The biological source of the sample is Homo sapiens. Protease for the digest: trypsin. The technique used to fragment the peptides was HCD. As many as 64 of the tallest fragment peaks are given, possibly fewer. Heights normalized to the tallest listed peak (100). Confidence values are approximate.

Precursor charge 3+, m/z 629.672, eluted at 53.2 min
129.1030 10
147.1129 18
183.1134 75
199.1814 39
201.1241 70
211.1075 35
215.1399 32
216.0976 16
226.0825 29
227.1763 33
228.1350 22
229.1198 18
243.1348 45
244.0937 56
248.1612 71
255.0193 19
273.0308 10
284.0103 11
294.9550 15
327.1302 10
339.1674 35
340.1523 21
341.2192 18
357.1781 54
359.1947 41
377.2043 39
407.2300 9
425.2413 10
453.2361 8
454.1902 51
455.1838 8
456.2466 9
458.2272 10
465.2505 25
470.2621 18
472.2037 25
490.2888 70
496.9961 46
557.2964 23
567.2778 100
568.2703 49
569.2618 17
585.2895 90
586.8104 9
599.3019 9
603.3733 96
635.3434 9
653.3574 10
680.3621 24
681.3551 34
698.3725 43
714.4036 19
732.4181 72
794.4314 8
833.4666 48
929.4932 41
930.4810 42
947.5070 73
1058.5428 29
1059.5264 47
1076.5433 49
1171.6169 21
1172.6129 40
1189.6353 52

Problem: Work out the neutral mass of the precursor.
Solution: Mass (neutral) 1885.994 Da, computed as (m/z − 1.00728) × 3.

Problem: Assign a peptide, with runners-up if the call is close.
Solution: EVENLILENTQ(+0.98)LLETK, 99%

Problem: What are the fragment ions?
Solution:
y1-H2O	129.1030
y1	147.1129
internal-LI-CO	199.1814
a2	201.1241
b2-H2O	211.1075
internal-LE-CO	215.1399
internal-NT	216.0976
internal-EN-H2O	226.0825
internal-LI	227.1763
internal-NL	228.1350
b2	229.1198
internal-LE	243.1348
internal-EN	244.0937
y2	248.1612
internal-ENL-H2O	339.1674
b3-H2O	340.1523
internal-NLI	341.2192
internal-ENL	357.1781
y3-H2O	359.1947
y3	377.2043
b4-H2O	454.1902
internal-VENL	456.2466
internal-LENT	458.2272
y8-H2O²⁺	465.2505
internal-ENLI	470.2621
b4	472.2037
y4	490.2888
a5	557.2964
b5-H2O	567.2778
b5	585.2895
y10-NH3²⁺	586.8104
y5	603.3733
b6-H2O	680.3621
b6	698.3725
y6-H2O	714.4036
y6	732.4181
b7-NH3	794.4314
y7	833.4666
y8-H2O	929.4932
y8-NH3	930.4810
y8	947.5070
y9-H2O	1058.5428
y9-NH3	1059.5264
y9	1076.5433
y10-H2O	1171.6169
y10-NH3	1172.6129
y10	1189.6353

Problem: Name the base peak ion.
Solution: The ion at m/z 567.2778 is b5-H2O, corresponding to the first 5 residues (EVENL), charge 1+ after loss of water.

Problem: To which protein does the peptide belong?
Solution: C-Jun-amino-terminal kinase-interacting protein 4 (SPAG9, O60271), residues 409 to 424.

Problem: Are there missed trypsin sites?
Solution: Zero.

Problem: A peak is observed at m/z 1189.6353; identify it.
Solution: m/z 1189.6353: y10, the last 10 residues (LENTQLLETK), charge 1+.